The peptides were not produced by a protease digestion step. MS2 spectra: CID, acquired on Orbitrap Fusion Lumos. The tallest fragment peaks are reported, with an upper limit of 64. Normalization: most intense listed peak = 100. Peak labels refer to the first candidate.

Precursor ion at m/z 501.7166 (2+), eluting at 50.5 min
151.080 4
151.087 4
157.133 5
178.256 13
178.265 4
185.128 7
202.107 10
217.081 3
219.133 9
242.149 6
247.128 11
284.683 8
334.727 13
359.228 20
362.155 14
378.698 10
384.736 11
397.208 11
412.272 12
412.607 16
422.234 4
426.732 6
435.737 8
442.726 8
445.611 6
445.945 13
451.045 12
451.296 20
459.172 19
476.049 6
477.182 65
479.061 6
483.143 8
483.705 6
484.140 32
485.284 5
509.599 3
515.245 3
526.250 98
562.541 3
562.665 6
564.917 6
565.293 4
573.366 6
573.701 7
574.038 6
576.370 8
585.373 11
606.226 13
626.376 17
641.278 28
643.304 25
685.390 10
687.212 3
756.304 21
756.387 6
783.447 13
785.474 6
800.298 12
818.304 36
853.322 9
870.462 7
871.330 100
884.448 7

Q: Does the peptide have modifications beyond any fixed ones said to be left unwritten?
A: Negative.

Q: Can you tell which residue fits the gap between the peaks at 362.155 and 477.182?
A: The peaks are 115.027 apart, matching aspartate (D) with residue mass 115.027.

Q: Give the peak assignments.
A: 247.128 y2+, 362.155 y3+, 477.182 y4+, 606.226 y5+, 818.304 y7+, 185.128 b2+, 397.208 b4+, 526.250 b5+, 641.278 b6+, 756.304 b7+, 871.330 b8+, 459.172 y4-H2O+, 800.298 y7-H2O+, 853.322 b8-H2O+, 157.133 a2+, 687.212 internal PDEDDD

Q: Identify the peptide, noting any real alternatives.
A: ALPDEDDDL
P(correct): 0.99
Next best: none

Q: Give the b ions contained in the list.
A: b2, b4, b5, b6, b7 and b8.